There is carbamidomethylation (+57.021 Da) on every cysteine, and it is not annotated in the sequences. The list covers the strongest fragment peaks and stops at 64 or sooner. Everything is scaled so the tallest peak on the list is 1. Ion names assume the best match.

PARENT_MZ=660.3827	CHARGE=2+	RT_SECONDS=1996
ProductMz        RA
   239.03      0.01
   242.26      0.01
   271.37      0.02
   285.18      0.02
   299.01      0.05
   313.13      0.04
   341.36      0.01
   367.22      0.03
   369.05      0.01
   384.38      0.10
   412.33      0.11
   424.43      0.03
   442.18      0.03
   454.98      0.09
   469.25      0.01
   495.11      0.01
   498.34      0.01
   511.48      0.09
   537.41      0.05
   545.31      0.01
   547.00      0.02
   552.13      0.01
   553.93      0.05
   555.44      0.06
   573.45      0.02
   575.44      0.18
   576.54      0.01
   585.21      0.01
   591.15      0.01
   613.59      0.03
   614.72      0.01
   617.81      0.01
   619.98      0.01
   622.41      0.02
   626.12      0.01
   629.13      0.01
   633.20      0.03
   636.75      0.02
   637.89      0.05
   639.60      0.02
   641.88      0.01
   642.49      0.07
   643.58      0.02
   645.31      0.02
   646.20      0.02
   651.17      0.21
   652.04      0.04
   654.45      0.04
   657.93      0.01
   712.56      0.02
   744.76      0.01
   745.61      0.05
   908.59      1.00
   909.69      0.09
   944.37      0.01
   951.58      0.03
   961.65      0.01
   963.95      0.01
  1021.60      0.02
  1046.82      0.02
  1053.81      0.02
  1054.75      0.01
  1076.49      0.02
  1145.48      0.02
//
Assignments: 575.44 -> y5; 712.56 -> y6; 908.59 -> y8; 454.98 -> y8++; 511.48 -> y9++; 412.33 -> b5; 745.61 -> b8; 271.37 -> a4; 384.38 -> a5; 651.17 -> precursor-H2O++; 576.54 -> y5 isotope; 909.69 -> y8 isotope
Peptide call: VAGAIPVHPGFVR, probability 99%
Mods: none; Formula: C62H98N18O14; Theoretical neutral mass: 1318.7510 Da; Precursor error: -0.1 ppm; Bond coverage: 4 of 12; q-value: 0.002

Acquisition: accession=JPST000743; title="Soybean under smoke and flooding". The study asks how plant-derived smoke affects early growth of soybean and its tolerance to flooding. Soybean seedlings were treated with 2000 ppm plant-derived smoke or left untreated, with or without flooding stress, and roots including hypocotyl were analysed by gel-free/label-free proteomics and metabolomics. The sample: organism: Glycine max. enzyme=trypsin. Instrument | LTQ Orbitrap. Fragment tolerance: 0.5 m/z.